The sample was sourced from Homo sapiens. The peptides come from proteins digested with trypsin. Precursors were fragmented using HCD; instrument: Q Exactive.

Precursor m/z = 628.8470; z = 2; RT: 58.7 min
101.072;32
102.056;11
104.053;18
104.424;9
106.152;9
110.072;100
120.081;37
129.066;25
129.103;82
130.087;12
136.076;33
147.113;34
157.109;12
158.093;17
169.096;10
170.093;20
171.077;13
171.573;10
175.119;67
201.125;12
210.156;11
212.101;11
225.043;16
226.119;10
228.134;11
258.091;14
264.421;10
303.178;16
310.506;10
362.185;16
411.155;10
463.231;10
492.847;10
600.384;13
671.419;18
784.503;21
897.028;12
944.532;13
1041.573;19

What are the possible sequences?
QSPC(cam)IAVQVVR - very high, 99%

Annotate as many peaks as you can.
101.07 is a1 | 157.11 is y1-H2O | 158.09 is y1-NH3 | 175.12 is y1 | 600.38 is y5 | 671.42 is y6 | 784.50 is y7 | 944.53 is y8 | 1041.57 is y9